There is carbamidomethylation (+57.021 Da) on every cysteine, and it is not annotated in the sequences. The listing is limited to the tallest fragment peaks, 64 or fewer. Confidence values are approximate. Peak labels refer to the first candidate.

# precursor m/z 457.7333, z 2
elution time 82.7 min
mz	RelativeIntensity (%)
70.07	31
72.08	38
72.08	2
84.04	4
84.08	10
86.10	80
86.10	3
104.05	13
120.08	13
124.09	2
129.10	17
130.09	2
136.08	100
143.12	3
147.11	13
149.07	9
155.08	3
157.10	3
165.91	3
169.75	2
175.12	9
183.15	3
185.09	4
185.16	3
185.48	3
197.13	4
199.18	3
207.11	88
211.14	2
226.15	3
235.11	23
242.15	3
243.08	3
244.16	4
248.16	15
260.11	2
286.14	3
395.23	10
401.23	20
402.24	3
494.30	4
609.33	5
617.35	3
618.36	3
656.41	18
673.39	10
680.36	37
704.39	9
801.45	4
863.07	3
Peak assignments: 147.11: y1, 248.16: y2, 395.23: y3, 494.30: y4, 609.33: y5, 680.36: y6, 235.11: b2, 129.10: y1-18, 130.09: y1-17, 207.11: a2, 286.14: internal ADV, 72.08: Imm-V, 84.08: Imm-K-17, 120.08: Imm-F, 136.08: Imm-Y
Candidate: AYADVFTK
Reliability: 99%
PTMs: none
Chemical formula: C43H63N9O13
Intensity explained: 58%
Backbone bonds with an ion: 6 of 7
Measured neutral mass: 913.452 Da

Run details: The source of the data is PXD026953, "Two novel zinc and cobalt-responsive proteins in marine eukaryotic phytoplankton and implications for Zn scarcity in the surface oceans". Conditions of this sample: organism: Thalassiosira pseudonana; strain: CCMP1335; material: whole cells; treatment: zinc added (no cobalt); time: log phase; medium: EDTA-buffered trace metal seawater medium. Peptides were generated by digestion with trypsin. Spectra from Q Exactive.